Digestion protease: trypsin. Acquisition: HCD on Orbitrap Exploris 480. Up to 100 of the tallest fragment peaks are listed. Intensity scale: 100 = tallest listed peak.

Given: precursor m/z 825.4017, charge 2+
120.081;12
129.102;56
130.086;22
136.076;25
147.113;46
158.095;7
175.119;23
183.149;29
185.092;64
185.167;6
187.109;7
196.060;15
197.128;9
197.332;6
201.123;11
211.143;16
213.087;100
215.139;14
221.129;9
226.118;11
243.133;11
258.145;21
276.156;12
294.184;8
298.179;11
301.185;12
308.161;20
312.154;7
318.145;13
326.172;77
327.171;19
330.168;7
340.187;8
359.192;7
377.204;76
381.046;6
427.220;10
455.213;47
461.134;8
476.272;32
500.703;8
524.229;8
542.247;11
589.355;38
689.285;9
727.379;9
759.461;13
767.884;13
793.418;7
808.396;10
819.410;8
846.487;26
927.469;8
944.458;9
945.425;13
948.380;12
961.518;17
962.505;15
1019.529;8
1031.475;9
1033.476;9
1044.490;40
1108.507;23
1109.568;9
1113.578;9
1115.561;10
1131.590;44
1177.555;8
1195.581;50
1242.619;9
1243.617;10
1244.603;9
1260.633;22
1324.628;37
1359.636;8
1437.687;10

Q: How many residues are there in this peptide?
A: It contains 15 residues.

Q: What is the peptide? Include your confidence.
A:
1. DPLESM(ox)DSGILVTEK	99%

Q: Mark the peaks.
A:
* 213.09 = b2
* 326.17 = b3
* 377.20 = y3
* 185.09 = a2
* 129.10 = y1-H2O
* 1195.58 = y11
* 455.21 = b4
* 147.11 = y1
* 1131.59 = y11-CH4SO
* 589.36 = y5
* 1324.63 = y12
* 476.27 = y4
* 183.15 = int(PL-CO)
* 846.49 = y8
* 1260.63 = y12-CH4SO
* 130.09 = y1-NH3
* 258.15 = y2-H2O
* 308.16 = b3-H2O
* 961.52 = y9
* 211.14 = int(PL)
* 215.14 = int(LE-CO)
* 759.46 = y7
* 767.88 = y14 2+
* 276.16 = y2
* 201.12 = int(VT)
* 542.25 = b5
* 298.18 = a3
* 243.13 = int(LE)
* 427.22 = a4
* 689.29 = b6
* 340.19 = int(PLE)
* 524.23 = b5-H2O
* 312.15 = int(LES-H2O)
* 359.19 = y3-H2O
* 330.17 = int(LES)